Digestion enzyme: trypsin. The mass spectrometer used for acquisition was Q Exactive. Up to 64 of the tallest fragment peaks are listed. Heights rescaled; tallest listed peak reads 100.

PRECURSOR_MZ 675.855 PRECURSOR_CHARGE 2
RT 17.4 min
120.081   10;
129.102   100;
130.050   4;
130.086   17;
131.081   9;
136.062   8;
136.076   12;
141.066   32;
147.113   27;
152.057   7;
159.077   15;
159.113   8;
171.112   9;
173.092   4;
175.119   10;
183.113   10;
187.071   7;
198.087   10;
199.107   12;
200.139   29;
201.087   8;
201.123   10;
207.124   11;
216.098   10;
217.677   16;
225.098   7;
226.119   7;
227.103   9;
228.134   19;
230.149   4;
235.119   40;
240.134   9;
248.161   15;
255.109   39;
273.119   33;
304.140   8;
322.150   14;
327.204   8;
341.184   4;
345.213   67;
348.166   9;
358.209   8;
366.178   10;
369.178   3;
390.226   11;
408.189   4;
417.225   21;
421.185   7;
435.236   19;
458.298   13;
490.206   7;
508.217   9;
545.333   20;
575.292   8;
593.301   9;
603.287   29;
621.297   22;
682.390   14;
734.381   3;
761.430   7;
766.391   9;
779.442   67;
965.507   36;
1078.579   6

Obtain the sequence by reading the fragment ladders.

The 2+ precursor ion, m/z 675.855, has neutral mass 1349.695 Da.

y fragments, read from the C-terminus, starting with one water and one proton (19.018):
y1 147.113: +128.095 = K
y2 248.161: +101.048 = T
y3 345.213: +97.052 = P
y4 458.298: +113.085 = L/I
y5 545.333: +87.035 = S
y6 682.390: +137.057 = H
y7 779.442: +97.052 = P
y? 965.507: +186.065 = tentatively W, or A + D, or E + G, order unknown
Step from the last y ion to MH+: 385.20 = an unread stretch

For the b series, read from the N-terminus and start from a proton (1.007):
b2 159.077: +158.070 = tentatively A + S, or G + T, order unknown
b3 273.119: +114.042 = N

From b 273.119, y 965.507 and the neutral mass: 113.08 = L/I

What the steps support is [gap 158.070]NL[gap 186.065]PHSLPTK; they leave the rest open. Each L may be isoleucine.

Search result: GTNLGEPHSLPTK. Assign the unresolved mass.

Gap 158.070 -> GT (158.069)
Gap 186.065 -> GE (186.064)
The peptide's calculated mass is 1349.694 Da.

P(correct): 99%
Peak labels: 147.113 y1 +K | 248.161 y2 +T | 345.213 y3 +P | 458.298 y4 +L | 545.333 y5 +S | 682.390 y6 +H | 779.442 y7 +P | 390.226 y7²⁺ | 965.507 y9 +GE | 159.077 b2 +GT | 273.119 b3 +N | 129.102 y1-H2O | 130.086 y1-NH3 | 230.149 y2-H2O | 327.204 y3-H2O | 761.430 y7-H2O | 141.066 b2-H2O | 255.109 b3-H2O | 369.178 b4-NH3 | 131.081 a2 | 171.112 int LG | 183.113 int SL-H2O | 187.071 int GE | 198.087 int TN-H2O | 199.107 int PT | 200.139 int NL-CO | 201.123 int SL | 207.124 int PH-CO | 216.098 int TN | 225.098 int HS | 227.103 int EP | 228.134 int NL | 235.119 int PH | 304.140 int PHS-H2O | 322.150 int PHS | 421.185 int GEPH | 435.236 int PHSL